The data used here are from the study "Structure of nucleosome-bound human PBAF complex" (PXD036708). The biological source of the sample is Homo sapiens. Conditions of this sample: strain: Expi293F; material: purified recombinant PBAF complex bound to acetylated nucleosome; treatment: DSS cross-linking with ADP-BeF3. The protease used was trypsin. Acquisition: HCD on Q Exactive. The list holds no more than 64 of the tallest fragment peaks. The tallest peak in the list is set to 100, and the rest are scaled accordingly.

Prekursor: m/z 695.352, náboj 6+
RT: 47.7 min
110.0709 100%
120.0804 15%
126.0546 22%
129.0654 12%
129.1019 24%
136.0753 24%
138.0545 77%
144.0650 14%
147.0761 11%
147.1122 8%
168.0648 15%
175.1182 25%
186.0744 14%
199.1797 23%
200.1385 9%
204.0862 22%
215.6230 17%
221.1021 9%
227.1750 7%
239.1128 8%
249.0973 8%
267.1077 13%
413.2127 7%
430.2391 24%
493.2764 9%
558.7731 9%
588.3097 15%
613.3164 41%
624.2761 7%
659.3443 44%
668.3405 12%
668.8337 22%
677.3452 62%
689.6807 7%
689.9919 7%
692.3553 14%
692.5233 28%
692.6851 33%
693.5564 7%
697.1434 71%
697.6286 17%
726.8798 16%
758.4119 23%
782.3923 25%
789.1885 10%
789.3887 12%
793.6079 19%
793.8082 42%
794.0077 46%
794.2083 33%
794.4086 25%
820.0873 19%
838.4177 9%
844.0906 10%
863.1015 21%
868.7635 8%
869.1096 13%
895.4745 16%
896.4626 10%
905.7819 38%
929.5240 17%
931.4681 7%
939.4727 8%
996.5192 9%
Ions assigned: no ion series assigned
Suggested sequence: no peptide assigned
Neutral mass: 4166.068 Da